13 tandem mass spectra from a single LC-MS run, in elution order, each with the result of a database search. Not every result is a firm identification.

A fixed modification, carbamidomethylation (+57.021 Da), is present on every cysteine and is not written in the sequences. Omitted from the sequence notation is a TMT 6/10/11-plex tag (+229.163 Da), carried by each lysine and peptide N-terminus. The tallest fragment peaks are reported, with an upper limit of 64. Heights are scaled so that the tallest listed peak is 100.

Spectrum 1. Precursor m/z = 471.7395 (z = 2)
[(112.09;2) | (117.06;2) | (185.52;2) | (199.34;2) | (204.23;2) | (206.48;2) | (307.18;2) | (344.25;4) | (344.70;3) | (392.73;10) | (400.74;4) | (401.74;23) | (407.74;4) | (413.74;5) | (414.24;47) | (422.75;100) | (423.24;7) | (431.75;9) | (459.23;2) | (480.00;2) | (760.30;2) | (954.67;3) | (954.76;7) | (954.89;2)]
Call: no reliable match

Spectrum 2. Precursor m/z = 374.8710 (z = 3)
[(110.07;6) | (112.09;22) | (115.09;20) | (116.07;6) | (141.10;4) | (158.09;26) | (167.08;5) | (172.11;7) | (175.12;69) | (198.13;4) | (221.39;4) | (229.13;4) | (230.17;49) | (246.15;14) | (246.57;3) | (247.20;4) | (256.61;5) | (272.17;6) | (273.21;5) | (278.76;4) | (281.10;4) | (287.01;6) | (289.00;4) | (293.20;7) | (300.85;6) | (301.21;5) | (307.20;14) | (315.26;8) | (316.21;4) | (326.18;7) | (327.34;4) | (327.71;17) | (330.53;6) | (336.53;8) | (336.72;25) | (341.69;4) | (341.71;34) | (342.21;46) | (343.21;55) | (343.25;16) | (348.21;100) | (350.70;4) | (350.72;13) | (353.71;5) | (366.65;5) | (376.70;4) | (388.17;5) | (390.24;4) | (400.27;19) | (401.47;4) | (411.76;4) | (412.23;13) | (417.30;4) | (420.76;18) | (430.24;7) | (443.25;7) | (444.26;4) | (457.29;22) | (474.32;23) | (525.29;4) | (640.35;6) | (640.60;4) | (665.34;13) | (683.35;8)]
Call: IGGRS(ph)PAR (good)
Matched peaks:
175.12,y1 +R
246.15,y2 +A
343.21,y3 +P
172.11,y3 2+
343.25,b1 +I
400.27,b2 +G
457.29,b3 +G
307.20,b4 2+ +R
158.09,y1-NH3
229.13,y2-NH3
326.18,y3-NH3
412.23,y4-H3PO4
341.69,y7-H3PO4 2+
341.71,b5-H3PO4 2+
390.24,b6-H3PO4 2+
315.26,a1
342.21,precursor-H3PO4 3+
112.09,imm. R-NH3
230.17,intact tag

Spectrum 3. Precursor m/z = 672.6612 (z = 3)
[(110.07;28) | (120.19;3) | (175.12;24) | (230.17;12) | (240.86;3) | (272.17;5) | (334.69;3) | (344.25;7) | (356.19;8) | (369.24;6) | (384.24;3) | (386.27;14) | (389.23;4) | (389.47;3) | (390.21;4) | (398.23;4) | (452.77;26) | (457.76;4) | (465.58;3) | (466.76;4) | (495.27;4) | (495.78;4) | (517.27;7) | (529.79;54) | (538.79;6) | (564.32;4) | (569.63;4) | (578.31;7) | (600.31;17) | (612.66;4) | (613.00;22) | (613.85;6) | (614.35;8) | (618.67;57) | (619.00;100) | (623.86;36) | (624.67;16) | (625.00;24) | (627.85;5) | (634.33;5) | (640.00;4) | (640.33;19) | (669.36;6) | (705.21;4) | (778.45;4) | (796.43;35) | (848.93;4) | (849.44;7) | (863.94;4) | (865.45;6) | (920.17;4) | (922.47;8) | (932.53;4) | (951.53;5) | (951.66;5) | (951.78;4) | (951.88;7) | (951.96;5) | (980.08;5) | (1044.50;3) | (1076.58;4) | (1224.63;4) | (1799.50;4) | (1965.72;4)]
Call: RPGPASHGS(ph)PVM(ox)GSPTR (fair)
Matched peaks:
175.12,y1 +R
517.27,y5
386.27,b1 +R
398.23,b6 2+
932.53,b7 +H
466.76,b7 2+
495.27,b8 2+ +G
356.19,y3-NH3
600.31,y6-CH4SO
796.43,y8-CH4SO
778.45,b6-NH3
389.23,b6-H2O 2+
457.76,b7-H2O 2+
529.79,b9-H3PO4 2+
578.31,b10-H3PO4 2+
627.85,b11-H3PO4 2+
640.00,precursor-H3PO4 3+
110.07,imm. H
230.17,intact tag
495.78,b8 2+ isotope

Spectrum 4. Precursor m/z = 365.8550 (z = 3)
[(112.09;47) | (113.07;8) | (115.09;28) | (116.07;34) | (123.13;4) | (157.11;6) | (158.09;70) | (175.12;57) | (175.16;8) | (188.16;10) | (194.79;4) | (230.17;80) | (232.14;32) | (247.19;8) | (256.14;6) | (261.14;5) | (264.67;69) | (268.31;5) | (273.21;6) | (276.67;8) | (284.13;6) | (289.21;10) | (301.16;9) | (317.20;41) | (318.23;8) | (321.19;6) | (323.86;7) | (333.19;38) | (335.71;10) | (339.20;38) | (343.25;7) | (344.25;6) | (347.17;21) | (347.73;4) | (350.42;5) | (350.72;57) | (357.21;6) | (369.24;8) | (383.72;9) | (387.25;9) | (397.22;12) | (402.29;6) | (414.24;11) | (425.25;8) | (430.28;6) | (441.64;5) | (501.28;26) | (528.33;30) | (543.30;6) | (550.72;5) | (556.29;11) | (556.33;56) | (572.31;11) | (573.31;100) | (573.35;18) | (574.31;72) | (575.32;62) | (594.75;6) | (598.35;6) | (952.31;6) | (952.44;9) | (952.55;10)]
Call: not identified

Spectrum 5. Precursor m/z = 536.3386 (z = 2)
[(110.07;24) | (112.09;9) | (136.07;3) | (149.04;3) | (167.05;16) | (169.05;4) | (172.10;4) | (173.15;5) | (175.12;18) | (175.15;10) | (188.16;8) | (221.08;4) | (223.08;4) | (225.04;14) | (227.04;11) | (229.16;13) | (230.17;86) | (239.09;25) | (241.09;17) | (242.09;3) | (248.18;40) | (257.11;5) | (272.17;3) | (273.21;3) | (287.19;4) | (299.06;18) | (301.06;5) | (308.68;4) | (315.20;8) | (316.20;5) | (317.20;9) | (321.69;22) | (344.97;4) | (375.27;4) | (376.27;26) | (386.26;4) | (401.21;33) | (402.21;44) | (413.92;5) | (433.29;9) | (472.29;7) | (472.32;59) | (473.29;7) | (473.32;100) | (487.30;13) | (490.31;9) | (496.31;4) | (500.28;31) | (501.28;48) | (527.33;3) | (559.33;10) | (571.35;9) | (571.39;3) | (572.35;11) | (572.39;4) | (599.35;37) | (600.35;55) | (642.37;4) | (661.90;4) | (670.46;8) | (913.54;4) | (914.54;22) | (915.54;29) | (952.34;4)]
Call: none found

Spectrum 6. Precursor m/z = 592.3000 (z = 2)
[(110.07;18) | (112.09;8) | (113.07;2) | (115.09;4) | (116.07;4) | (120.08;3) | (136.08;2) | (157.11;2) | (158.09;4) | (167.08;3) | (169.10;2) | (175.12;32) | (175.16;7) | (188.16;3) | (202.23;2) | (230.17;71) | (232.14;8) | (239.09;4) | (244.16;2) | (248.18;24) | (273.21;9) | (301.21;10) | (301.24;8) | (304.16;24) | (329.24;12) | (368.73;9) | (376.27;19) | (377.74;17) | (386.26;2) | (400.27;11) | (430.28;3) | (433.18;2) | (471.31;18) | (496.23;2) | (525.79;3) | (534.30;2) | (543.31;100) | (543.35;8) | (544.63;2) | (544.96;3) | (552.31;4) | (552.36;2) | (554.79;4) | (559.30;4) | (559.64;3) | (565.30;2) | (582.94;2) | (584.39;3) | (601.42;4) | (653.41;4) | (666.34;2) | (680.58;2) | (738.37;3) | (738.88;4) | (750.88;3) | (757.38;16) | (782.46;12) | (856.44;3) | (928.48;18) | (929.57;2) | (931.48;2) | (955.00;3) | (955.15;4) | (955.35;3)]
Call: VAALS(ph)EER (good)
Matched peaks:
175.12,y1 +R
304.16,y2 +E
329.24,b1 +V
400.27,b2 +A
471.31,b3 +A
584.39,b4 +L
157.11,y1-H2O
158.09,y1-NH3
757.38,y7-H3PO4
653.41,b5-H3PO4
782.46,b6-H3PO4
301.24,a1
543.31,precursor-H3PO4 2+
112.09,imm. R-NH3
230.17,intact tag

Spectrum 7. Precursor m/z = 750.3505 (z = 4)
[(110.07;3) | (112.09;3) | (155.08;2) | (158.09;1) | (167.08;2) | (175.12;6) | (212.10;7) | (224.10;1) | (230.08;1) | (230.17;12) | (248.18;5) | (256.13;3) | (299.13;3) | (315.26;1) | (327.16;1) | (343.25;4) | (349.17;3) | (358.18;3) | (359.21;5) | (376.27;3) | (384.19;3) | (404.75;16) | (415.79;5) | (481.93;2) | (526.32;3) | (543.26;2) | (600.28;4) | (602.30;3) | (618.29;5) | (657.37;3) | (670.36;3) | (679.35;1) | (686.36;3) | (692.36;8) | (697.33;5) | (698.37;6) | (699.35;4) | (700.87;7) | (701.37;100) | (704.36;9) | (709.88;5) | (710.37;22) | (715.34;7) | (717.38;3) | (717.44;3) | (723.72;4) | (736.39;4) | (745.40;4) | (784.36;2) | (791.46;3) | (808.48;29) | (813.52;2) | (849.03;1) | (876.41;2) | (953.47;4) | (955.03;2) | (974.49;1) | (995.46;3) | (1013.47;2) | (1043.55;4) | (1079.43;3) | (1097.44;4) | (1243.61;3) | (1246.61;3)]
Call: none found

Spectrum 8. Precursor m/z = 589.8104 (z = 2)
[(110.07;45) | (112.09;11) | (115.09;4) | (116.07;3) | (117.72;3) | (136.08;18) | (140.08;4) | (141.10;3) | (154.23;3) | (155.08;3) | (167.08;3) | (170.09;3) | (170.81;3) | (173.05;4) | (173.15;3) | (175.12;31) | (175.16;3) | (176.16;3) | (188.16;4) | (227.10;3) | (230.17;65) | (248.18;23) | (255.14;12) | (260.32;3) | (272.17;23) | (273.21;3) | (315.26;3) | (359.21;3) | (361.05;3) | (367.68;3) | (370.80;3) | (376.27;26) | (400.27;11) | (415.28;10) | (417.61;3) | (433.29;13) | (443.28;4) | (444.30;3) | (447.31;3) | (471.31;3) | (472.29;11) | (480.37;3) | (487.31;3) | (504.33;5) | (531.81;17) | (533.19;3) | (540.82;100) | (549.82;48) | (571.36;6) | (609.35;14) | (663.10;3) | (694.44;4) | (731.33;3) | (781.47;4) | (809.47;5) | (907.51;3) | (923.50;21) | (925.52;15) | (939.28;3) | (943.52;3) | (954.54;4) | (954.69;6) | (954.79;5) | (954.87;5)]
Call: unidentified

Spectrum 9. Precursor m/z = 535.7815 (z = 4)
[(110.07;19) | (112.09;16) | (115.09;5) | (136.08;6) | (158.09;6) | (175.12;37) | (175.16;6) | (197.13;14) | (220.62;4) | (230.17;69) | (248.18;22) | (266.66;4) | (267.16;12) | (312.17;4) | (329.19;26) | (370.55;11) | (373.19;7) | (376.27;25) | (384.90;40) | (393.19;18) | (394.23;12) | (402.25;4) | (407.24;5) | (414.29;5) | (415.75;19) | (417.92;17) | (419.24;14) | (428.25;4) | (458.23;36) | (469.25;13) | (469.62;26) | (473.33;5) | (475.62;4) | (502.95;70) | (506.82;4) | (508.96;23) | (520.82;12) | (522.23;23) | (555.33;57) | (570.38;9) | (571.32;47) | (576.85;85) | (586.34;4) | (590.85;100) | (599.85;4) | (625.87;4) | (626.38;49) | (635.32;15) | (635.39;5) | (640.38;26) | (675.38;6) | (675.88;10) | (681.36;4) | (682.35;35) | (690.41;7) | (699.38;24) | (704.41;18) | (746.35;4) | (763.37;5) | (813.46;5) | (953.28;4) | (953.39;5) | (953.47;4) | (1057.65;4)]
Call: HGHLRPLS(ph)AVQLEAM(ox)R (firm)
Matched peaks:
175.12,y1 +R
393.19,y3 +AM(ox)
522.23,y4 +E
635.32,y5 +L
763.37,y6 +Q
415.75,b5 2+
520.82,b7 2+ +PL
158.09,y1-NH3
329.19,y3-CH4SO
571.32,y5-CH4SO
699.38,y6-CH4SO
746.35,y6-NH3
373.19,y6-H2O 2+
458.23,y8-H2O 2+
813.46,b5-NH3
407.24,b5-NH3 2+
555.33,b8-H3PO4 2+
590.85,b9-H3PO4 2+
640.38,b10-H3PO4 2+
704.41,b11-H3PO4 2+
110.07,imm. H
112.09,imm. R-NH3
230.17,intact tag

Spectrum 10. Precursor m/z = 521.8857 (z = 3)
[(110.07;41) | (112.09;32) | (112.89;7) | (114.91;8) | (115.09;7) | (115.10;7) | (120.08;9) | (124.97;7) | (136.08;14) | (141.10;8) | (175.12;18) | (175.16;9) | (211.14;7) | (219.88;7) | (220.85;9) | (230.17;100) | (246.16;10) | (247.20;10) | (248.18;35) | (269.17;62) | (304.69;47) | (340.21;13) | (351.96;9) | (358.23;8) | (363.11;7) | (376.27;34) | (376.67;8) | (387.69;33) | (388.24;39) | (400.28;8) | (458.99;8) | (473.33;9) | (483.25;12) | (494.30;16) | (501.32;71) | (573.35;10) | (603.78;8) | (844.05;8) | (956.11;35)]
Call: no peptide assigned

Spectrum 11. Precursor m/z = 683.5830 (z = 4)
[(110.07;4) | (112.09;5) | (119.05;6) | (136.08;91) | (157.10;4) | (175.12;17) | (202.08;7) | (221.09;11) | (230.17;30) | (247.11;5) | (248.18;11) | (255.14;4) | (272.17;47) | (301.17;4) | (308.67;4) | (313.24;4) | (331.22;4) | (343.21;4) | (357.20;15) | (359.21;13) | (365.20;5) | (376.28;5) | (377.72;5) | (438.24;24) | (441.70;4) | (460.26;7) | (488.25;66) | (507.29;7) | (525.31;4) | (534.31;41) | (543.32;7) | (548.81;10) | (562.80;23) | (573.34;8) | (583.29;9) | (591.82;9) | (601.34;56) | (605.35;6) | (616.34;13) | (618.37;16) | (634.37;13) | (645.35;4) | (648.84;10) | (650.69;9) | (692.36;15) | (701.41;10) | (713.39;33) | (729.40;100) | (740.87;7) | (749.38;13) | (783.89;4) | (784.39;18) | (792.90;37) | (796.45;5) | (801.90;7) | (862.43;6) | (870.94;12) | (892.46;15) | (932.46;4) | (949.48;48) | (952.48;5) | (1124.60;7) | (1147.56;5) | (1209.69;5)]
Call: unassigned

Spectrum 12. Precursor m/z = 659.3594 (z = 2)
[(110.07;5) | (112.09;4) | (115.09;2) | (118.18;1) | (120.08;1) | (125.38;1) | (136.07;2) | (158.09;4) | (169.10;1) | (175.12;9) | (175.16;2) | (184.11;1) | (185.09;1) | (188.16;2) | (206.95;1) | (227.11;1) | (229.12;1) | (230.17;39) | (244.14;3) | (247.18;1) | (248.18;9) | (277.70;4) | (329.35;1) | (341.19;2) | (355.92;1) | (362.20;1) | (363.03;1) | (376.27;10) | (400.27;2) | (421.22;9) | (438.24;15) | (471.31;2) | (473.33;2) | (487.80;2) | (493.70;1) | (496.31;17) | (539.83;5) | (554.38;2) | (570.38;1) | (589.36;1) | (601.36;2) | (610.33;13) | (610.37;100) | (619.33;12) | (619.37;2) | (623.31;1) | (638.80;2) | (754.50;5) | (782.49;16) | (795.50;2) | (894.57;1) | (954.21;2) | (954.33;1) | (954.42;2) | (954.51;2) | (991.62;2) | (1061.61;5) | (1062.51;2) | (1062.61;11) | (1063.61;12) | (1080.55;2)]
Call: unidentified

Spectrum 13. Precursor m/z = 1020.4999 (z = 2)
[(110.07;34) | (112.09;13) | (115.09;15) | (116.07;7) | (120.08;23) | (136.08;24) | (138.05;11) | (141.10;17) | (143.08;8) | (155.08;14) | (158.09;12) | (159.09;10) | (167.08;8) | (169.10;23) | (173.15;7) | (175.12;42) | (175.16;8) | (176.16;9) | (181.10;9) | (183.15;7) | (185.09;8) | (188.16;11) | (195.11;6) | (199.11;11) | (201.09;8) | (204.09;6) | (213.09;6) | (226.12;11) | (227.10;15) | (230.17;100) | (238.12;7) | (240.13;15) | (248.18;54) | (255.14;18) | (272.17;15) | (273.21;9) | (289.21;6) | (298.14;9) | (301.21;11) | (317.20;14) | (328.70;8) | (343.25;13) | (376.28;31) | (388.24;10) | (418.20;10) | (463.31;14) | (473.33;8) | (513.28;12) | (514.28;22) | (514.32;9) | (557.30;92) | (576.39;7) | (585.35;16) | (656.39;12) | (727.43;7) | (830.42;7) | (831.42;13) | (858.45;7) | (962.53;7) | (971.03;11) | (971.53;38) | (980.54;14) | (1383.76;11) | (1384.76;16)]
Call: AAAAAAT(ph)DASVSSPVGTQR (fair); alternatively AAAAAATDAS(ph)VSSPVGTQR (speculative)
Matched peaks for the leading candidate:
175.12,y1 +R
301.21,b1 +A
514.32,b4 +AAA
585.35,b5 +A
656.39,b6 +A
158.09,y1-NH3
273.21,a1
112.09,imm. R-NH3
230.17,intact tag

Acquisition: The sample was prepared from Chlamydomonas reinhardtii. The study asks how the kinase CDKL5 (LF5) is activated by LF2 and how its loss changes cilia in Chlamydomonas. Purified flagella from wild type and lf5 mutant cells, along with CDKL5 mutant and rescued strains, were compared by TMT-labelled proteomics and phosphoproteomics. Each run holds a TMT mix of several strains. Recorded for this sample: method: TMT 6-plex, Q Exactive Plus. Digestion enzyme: trypsin. Ion dissociation was performed by HCD.